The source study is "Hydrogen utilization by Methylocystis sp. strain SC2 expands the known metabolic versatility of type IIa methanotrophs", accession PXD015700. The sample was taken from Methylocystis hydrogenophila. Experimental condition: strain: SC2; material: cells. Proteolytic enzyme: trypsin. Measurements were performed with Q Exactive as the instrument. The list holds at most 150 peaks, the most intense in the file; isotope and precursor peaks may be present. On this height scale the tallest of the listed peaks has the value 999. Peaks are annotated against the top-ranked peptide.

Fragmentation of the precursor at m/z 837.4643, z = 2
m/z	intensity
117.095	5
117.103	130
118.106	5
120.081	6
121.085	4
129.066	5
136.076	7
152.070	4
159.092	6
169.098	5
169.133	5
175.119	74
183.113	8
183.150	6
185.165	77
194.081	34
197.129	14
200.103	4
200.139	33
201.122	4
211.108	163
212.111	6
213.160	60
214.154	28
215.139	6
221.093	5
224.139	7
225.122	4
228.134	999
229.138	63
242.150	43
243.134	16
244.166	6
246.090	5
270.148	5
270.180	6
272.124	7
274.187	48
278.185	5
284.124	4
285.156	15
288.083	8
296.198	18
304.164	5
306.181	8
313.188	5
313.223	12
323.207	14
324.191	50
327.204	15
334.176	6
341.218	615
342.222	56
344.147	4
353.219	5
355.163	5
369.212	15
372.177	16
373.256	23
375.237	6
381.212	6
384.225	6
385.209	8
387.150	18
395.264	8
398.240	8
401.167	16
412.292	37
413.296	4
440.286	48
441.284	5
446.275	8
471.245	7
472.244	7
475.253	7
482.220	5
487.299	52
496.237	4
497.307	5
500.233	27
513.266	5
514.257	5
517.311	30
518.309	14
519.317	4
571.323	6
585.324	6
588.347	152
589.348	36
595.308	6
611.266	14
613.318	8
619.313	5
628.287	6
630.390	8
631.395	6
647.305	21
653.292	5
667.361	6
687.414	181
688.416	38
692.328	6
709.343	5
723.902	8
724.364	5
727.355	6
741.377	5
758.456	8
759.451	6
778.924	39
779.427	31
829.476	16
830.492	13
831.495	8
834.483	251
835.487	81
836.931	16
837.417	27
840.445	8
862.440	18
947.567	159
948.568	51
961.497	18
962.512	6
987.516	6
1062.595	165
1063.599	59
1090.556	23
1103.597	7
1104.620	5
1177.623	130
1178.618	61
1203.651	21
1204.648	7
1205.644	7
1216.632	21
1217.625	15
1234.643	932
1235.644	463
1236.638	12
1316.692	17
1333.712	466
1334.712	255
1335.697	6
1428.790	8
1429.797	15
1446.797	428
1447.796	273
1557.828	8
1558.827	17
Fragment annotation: 175.12 is y1; 274.19 is y2; 373.26 is y3; 487.30 is y4; 588.35 is y5; 687.41 is y6; 834.48 is y7; 947.57 is y8; 1062.60 is y9; 1177.62 is y10; 1234.64 is y11; 1333.71 is y12; 667.36 is y12^2+; 1446.80 is y13; 723.90 is y13^2+; 228.13 is b2; 341.22 is b3; 440.29 is b4; 497.31 is b5; 727.36 is b7; 840.45 is b8; 987.52 is b9; 571.32 is y5-17; 1216.63 is y11-18; 1316.69 is y12-17; 1428.79 is y13-18; 1557.83 is y14-17; 778.92 is y14-18^2+; 211.11 is b2-17; 323.21 is b3-18; 324.19 is b3-17; 595.31 is b6-17; 200.14 is a2; 313.22 is a3; 412.29 is a4; 183.11 is internal-VT-18; 185.17 is internal-LV-28; 201.12 is internal-VT; 213.16 is internal-LV; 214.15 is internal-QL-28; 242.15 is internal-QL; 270.18 is internal-LVG; 272.12 is internal-VGD; 288.08 is internal-GDD; 313.19 is internal-NVV; 344.15 is internal-DDL; 385.21 is internal-LVGD; 387.15 is internal-VGDD; 398.24 is internal-QLVG; 401.17 is internal-GDDL; 475.25 is internal-DLFV; 120.08 is immonium F; 212.11 is b2-17 isotope; 229.14 is b2 isotope; 342.22 is b3 isotope; 413.30 is a4 isotope; 589.35 is y5 isotope; 688.42 is y6 isotope; 779.43 is y14-18^2+ isotope; 835.49 is y7 isotope; 948.57 is y8 isotope; 1063.60 is y9 isotope; 1178.62 is y10 isotope; 1217.63 is y11-18 isotope; 1235.64 is y11 isotope; 1236.64 is y11 2nd isotope; 1334.71 is y12 isotope; 1447.80 is y13 isotope
Best match: VQLVGDDLFVTNVVR
Probability: 0.99
Other contenders: n/a
Chemical formula: C75H124N20O23
Precursor mass error: -0.5 ppm
Intensity explained: 89%
Backbone bonds with an ion: 13 of 14
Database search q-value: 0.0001
Protein match: Enolase (eno, A0A3G8M187)
Residues: 307-321
Residues whose order the peaks leave open: V1-Q2